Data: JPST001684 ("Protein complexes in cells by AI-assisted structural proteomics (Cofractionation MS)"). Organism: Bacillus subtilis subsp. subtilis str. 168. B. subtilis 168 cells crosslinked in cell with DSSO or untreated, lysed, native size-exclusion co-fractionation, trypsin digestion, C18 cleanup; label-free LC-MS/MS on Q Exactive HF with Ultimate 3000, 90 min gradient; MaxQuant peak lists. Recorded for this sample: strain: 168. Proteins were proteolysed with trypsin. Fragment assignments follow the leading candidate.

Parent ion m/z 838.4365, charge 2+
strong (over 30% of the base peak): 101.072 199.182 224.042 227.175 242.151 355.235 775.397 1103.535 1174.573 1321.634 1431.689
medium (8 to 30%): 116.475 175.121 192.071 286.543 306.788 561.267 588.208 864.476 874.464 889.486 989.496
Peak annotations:
y1: 175.12
y4: 561.27
y6: 775.40
y7: 874.46
y8: 989.50
y9: 1103.54
y10: 1174.57
y11: 1321.63
b2: 227.18
b3: 355.24
y12-H2O: 1431.69
a2: 199.18
int(IQ): 242.15
imm. Q: 101.07
Proposed sequence: IIQFANDVTLEQER
How sure: confident
Chemical formula: C73H118N20O25; Calculated monoisotopic mass: 1674.8577 Da; Precursor mass error: +0.4 ppm; Cleavages seen: 9 of 13; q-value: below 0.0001; Protein's organism: Bacillus subtilis